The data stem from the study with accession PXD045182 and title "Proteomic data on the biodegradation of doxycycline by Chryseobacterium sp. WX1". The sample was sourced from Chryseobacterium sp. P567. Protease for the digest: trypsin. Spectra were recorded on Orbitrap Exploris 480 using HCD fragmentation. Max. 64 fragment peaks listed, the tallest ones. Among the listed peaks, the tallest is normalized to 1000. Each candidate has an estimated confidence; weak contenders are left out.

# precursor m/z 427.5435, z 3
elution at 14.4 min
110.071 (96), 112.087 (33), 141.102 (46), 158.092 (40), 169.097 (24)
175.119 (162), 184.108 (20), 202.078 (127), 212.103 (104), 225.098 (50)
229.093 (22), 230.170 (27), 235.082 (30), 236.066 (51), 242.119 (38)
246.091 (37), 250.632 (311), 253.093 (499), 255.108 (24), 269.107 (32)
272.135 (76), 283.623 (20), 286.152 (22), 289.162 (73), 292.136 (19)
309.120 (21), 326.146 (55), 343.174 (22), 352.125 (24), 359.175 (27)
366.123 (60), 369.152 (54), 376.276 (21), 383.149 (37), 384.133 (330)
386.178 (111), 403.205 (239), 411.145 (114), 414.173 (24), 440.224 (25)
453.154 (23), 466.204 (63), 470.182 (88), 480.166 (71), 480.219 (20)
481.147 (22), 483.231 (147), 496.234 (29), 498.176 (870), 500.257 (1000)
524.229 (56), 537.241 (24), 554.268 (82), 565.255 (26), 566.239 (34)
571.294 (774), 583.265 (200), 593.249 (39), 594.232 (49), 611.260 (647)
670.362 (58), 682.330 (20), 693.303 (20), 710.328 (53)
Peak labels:
y1+ 175.119
y2+ 289.162
y3+ 403.205
y4+ 500.257
y4++ 250.632
y5+ 571.294
y5++ 286.152
y6+ 670.362
b2+ 253.093
b3+ 384.133
b4+ 498.176
b5+ 611.260
b6+ 710.328
y1-NH3+ 158.092
y2-NH3+ 272.135
y3-NH3+ 386.178
y4-NH3+ 483.231
y4-NH3++ 242.119
y5-NH3+ 554.268
b2-H2O+ 235.082
b3-H2O+ 366.123
b4-H2O+ 480.166
b4-NH3+ 481.147
b5-H2O+ 593.249
b5-NH3+ 594.232
b6-NH3+ 693.303
a2+ 225.098
a4+ 470.182
a5+ 583.265
a6+ 682.330
int. AP-CO 141.102
int. AP 169.097
int. PN-CO 184.108
int. PN 212.103
int. NN 229.093
int. MN 246.091
int. HM 269.107
int. PNN 326.146
int. MNL 359.175
int. HMN 383.149
int. HMNL 496.234
Imm-H 110.071
Imm-R-NH3 112.087
Ranking: {"DHMNLVAPNNR": "almost certain"}
Modified residues: none
Molecular formula: C52H85N19O17S
Calculated monoisotopic mass: 1279.6092 Da
Cleavages seen: 9 of 10
Observed mass: 1279.609 Da